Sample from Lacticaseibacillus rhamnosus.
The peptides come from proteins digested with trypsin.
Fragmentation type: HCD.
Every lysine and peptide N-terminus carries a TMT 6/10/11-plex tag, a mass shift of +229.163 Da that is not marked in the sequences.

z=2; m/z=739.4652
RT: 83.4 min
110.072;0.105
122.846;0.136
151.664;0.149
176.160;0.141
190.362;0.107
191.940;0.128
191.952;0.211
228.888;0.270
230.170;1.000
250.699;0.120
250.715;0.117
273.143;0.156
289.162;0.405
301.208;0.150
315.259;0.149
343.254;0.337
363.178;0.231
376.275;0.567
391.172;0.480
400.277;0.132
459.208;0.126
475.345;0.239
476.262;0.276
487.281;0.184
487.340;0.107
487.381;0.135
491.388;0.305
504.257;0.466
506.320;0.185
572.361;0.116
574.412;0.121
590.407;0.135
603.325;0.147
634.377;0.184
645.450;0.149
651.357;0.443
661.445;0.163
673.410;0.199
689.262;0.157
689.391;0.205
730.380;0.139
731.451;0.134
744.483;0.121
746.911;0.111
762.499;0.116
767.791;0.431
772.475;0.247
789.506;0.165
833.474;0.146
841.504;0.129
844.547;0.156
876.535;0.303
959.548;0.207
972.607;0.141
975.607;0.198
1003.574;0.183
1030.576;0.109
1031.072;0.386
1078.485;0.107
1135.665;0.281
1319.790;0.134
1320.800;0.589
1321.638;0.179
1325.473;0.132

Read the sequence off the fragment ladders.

The uncharged mass of the precursor at m/z 739.4652 (2+) is 1476.916 Da.

With water plus a proton (19.018) as the starting point, the y ladder from the C-terminus reads:
y1 376.275: +357.257 = K(+229.16)
y2 475.345: +99.070 = V
y3 574.412: +99.067 = V
y4 645.450: +71.038 = A
y6 844.547: +199.097 = tentatively A + Q, order unknown
y7 972.607: +128.060 = Q
y8 1135.665: +163.058 = Y
Mass difference, last y ion to MH+: 342.26 = L/I with the terminal +229.16

Beginning at a proton (1.007), read the b ions from the N-terminus:
b1 343.254: +342.247 = L/I with the terminal +229.16
b2 506.320: +163.066 = Y
b3 634.377: +128.057 = Q
b5 833.474: +199.097 = tentatively A + Q, order unknown
b7 1003.574: +170.100 = tentatively A + V, or G + L/I, order unknown
Step from the final b ion to the whole peptide (MH+ - H2O): 456.34 = tentatively K(+229.16) + V, order unknown

These steps get as far as LYQ(199.097 Da)AVVK, leaving the gaps open. Mass does not tell L from I, so L stands for either.

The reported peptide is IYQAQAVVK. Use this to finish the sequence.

199.097 = AQ (calculated 199.096)
Whole peptide: calculated 1476.907 Da, measured 1476.916.

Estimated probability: 0.99
Interpreted peaks:
ion	m/z
cleaved tag	230.170
a1	315.259
b1	343.254
y1	376.275
y2	475.345
b2	506.320
y3	574.412
b3	634.377
y4	645.450
b5	833.474
y6	844.547
y7	972.607
b7	1003.574
y8	1135.665